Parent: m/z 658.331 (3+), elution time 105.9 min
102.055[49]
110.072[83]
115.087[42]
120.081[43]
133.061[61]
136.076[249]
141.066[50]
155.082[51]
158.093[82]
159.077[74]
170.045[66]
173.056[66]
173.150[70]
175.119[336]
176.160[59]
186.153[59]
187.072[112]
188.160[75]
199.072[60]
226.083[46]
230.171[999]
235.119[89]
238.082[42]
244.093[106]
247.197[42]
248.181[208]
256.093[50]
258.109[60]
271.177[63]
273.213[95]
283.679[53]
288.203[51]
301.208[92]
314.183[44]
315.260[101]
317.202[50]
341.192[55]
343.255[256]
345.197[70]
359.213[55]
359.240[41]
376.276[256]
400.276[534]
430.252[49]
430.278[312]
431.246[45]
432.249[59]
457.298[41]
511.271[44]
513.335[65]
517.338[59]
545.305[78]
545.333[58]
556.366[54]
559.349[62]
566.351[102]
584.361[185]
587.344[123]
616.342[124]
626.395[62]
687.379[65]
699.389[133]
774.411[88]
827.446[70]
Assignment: (+229.16)-LGPSDQADGESAADAALR - confident, 99%
Calculated mass: 1971.9701 Da
Matched intensity: 55%
Backbone bonds with an ion: 13 of 17
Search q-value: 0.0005
Protein match: 3-deoxy-7-phosphoheptulonate synthase (EMIHUDRAFT_450554, R1CPS0)
Location: 59-76
Species: Emiliania huxleyi
Stretches of unproven order: P3-S4, A7-E10
Fragment matches: {"whole tag": 230.171, "b2": 400.276, "y1": 175.119, "y4": 430.278, "b1": 343.255, "b4": 584.361, "b5": 699.389, "y6": 616.342, "internal ADG": 244.093, "b4-H2O": 566.351, "a1": 315.260, "y8": 774.411, "y1-NH3": 158.093, "y5": 545.305, "b6": 827.446, "y7": 687.379, "y2-NH3": 271.177, "internal AAD": 258.109, "a4": 556.366, "y2": 288.203, "E immonium": 102.055, "y3": 359.240}

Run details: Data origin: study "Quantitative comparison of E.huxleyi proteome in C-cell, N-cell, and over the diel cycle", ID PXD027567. Sample: Emiliania huxleyi. Cells sonicated in SDS buffer, FASP/on-filter tryptic digest, TMT labelling, C18 desalting; nanoLC (EASY-nLC 1000, C18, 4 h gradient) on Q Exactive HF. The protein sample was treated with trypsin for digestion. Tandem mass spectra were obtained on Q Exactive HF by means of HCD fragmentation.